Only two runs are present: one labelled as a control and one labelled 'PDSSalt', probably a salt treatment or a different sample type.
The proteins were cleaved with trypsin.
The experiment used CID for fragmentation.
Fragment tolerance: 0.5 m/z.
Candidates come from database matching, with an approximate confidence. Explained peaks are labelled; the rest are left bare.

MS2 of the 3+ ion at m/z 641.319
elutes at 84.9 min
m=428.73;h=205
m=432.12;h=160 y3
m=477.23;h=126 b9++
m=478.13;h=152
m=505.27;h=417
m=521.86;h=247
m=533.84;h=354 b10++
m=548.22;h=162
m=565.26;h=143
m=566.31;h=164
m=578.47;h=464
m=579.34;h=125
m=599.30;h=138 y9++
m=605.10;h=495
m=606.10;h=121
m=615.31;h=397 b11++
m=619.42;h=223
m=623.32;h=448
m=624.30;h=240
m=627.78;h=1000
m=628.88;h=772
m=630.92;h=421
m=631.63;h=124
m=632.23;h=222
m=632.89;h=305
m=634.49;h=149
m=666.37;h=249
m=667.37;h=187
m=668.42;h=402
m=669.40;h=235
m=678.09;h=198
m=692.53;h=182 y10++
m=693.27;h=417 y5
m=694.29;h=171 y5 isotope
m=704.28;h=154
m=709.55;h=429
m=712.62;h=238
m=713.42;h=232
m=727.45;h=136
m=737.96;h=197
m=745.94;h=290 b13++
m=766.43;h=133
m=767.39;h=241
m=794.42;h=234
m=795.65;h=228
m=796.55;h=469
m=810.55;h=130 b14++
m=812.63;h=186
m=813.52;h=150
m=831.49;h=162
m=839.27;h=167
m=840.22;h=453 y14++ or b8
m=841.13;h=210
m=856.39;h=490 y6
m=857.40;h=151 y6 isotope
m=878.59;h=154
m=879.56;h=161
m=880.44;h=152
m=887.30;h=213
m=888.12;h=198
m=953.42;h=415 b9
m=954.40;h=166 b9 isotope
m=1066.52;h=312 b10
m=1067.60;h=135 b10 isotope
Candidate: IEGPAAWDILYNFEQR
Match confidence: 99%
Modifications: none
Calculated mass: 1920.9370 Da
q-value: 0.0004
Precursor neutral mass: 1920.935 Da